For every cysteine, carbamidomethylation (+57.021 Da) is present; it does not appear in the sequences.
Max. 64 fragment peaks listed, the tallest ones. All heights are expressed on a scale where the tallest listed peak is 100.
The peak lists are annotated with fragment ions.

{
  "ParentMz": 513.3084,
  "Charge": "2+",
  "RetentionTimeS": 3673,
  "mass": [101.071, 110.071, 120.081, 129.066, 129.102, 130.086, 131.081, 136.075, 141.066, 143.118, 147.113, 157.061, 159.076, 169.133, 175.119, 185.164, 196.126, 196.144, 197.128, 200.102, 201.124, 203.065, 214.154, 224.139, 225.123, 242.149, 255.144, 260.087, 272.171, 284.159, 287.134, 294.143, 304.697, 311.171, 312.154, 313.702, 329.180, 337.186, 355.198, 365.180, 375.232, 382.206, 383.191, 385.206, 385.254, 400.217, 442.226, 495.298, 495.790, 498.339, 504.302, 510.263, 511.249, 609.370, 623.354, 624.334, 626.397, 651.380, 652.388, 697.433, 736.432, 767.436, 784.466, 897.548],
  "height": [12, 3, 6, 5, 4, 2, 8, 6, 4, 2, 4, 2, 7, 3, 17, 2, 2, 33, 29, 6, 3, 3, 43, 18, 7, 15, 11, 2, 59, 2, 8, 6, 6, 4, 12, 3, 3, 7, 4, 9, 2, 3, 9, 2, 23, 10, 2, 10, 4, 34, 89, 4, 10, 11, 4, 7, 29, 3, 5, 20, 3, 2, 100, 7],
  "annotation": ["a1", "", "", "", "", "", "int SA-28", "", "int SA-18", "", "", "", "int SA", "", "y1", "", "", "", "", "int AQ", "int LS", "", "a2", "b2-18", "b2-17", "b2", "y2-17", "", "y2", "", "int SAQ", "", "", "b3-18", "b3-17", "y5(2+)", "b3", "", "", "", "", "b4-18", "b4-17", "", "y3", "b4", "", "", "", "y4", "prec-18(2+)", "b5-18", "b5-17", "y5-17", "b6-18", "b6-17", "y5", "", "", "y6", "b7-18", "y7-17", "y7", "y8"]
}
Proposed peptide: QLSAQLIPR (confident, 99%)
Modified residues: none
Calculated mass: 1024.6029 Da
Mass error: -0.7 ppm
Explained intensity: 78%
Backbone bonds with an ion: 8 of 8
Order not fixed by the main ion series: none

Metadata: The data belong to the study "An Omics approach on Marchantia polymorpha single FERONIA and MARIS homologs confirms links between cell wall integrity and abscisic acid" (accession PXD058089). Organism(s): Marchantia polymorpha. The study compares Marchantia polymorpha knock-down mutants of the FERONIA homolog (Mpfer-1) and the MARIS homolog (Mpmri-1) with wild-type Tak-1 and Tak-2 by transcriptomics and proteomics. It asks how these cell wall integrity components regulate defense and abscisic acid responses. Sample conditions: run type: fraction series; material: thallus with rhizoids; pooled conditions: Tak-1, Tak-2, Mpfer-1, Mpmri-1; extract: strong cation exchange fractionation; fraction: SCX fraction 7. Proteins were digested with trypsin. Setup: Q Exactive Plus, HCD.